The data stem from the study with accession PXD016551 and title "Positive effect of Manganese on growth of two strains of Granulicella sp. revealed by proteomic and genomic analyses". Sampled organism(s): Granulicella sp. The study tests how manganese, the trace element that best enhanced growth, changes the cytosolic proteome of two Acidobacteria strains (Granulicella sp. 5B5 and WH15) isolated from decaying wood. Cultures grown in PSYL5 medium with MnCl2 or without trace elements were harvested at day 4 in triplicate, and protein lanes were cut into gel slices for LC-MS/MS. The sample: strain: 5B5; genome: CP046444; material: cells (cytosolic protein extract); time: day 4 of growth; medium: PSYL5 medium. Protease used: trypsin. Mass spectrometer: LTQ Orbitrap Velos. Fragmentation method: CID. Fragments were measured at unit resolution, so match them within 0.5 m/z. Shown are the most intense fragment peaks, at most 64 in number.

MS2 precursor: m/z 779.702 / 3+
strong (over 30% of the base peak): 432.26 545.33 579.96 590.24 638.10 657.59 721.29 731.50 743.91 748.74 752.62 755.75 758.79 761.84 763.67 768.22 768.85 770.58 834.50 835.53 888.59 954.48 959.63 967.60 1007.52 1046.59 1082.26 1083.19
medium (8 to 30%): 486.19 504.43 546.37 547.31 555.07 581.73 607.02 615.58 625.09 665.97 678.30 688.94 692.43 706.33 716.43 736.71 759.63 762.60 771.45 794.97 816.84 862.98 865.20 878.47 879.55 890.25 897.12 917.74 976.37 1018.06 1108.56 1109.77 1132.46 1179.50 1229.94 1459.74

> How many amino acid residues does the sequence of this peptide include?
It has 21 residues.

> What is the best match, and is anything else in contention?
MPSAVGYQPNLATEM[Oxidation]GELQER, probability 99%

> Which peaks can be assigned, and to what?
432.26 -> y3; 545.33 -> y4; 731.50 -> y6; 878.47 -> y7; 1007.52 -> y8; 504.43 -> y8^2+; 1108.56 -> y9; 555.07 -> y9^2+; 1179.50 -> y10; 590.24 -> y10^2+; 752.62 -> y13^2+; 816.84 -> y14^2+; 976.37 -> y17^2+; 486.19 -> b5; 706.33 -> b7; 834.50 -> b8; 579.96 -> b11^2+; 615.58 -> b12^2+; 665.97 -> b13^2+; 1459.74 -> b14; 897.12 -> b17^2+; 1082.26 -> b20^2+; 794.97 -> b15-18^2+; 546.37 -> y4 isotope; 835.53 -> b8 isotope